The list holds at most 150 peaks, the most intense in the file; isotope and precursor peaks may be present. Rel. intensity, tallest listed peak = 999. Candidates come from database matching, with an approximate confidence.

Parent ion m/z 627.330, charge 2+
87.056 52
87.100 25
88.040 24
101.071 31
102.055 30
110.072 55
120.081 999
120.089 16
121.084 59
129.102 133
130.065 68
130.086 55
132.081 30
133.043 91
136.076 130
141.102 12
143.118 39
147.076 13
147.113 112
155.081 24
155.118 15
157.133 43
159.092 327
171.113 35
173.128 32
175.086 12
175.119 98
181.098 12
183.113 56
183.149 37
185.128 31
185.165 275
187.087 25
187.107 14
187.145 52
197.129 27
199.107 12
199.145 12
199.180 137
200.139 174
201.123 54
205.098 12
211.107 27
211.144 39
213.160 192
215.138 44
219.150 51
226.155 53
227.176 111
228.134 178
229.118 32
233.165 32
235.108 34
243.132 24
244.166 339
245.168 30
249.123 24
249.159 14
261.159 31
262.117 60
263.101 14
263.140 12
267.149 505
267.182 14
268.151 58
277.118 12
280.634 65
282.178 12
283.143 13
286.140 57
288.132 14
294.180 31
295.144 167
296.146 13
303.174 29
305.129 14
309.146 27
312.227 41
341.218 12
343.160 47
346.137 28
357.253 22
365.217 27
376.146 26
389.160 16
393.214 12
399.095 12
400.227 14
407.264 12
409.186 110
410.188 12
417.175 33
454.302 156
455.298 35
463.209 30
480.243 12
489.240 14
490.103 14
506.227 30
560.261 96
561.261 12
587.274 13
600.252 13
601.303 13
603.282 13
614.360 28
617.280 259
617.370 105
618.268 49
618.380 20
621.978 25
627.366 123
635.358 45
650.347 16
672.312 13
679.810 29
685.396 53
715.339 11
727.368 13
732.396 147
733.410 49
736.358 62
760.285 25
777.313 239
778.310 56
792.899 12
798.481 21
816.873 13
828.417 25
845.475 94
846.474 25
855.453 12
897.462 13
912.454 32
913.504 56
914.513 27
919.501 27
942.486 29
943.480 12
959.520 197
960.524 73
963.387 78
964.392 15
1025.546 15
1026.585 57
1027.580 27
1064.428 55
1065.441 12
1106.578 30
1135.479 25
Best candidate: FFNIDYPLPK
Estimated probability: 99%
Modified residues: none | Theoretical neutral mass: 1252.6492 Da | Intensity explained: 42% | Bond coverage: 9 of 9 | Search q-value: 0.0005 | Observed mass: 1252.645 Da | Residues the ladder does not order: none
What each peak is:
| m/z | ion |
|---|---|
| 120.081 | imm. F |
| 267.149 | a2 |
| 244.166 | y2 |
| 959.520 | y8 |
| 295.144 | b2 |
| 454.302 | y4 |
| 732.396 | y6 |
| 129.102 | y1-H2O |
| 136.076 | imm. Y |
| 147.113 | y1 |
| 409.186 | b3 |
| 617.370 | y5 |
| 845.475 | y7 |
| 960.524 | y8 isotope |
| 121.084 | imm. F isotope |
| 268.151 | a2 isotope |
| 130.086 | y1-NH3 |
| 226.155 | y2-H2O |
| 87.056 | imm. N |
| 343.160 | NID internal |
| 245.168 | y2 isotope |
| 1106.578 | y9 |
| 506.227 | NIDY internal |
| 942.486 | y8-NH3 |
| 846.474 | y7 isotope |
| 88.040 | imm. D |
| 357.253 | y3 |
| 296.146 | b2 isotope |
| 410.188 | b3 isotope |

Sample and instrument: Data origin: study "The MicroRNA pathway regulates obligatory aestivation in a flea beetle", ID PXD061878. Source species: Psylliodes chrysocephalus. Recorded for this sample: material: whole body, adult females (pool of 4). Enzyme: trypsin. Fragmentation was carried out by HCD, with Q Exactive as the instrument.